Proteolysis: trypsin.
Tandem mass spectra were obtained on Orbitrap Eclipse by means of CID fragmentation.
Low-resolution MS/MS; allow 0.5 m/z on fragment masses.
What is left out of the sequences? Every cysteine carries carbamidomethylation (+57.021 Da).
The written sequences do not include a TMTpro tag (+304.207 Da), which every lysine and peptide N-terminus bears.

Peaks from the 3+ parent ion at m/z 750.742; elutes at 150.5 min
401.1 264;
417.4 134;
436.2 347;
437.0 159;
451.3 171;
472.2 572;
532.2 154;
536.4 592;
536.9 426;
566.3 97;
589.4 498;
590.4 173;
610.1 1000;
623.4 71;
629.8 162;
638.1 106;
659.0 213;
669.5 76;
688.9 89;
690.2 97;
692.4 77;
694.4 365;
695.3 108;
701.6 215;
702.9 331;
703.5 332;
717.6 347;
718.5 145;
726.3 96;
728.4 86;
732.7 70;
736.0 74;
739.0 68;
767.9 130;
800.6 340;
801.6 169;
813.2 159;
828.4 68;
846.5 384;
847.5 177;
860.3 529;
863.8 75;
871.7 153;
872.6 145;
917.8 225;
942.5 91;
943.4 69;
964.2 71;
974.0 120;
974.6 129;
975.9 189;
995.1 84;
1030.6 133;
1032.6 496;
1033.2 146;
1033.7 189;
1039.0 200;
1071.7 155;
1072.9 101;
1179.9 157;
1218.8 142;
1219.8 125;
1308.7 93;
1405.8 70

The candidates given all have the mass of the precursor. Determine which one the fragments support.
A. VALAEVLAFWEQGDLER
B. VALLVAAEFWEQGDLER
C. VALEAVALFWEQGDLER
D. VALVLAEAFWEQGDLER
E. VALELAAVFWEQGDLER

B. Per candidate, the matched b and y ions number 11 for A, 16 for B, 10 for C, 14 for D and 10 for E.

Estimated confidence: 99%
Explained peaks:
| m/z | ion |
|---|---|
| 610.1 | b9++ |
| 536.4 | b8++ |
| 860.3 | b13++ |
| 589.4 | y5+ |
| 1032.6 | y8+ |
| 846.5 | y7+ |
| 717.6 | y6+ |
| 800.6 | b5+ |
| 702.9 | b10++ |
| 401.1 | b5++ |
| 917.8 | b14++ |
| 701.6 | b4+ |
| 1039.0 | b16++ |
| 847.5 | y7+ iso1 |
| 801.6 | b5+ iso1 |
| 1071.7 | b8+ |
| 532.2 | y4+ |
| 871.7 | b6+ |
| 718.5 | y6+ iso1 |
| 1218.8 | b9+ |
| 417.4 | y3+ |
| 1219.8 | b9+ iso1 |
| 1072.9 | b8+ iso1 |
| 726.3 | y12++ |
| 1308.7 | y10+ |
| 828.4 | y7-H2O+ |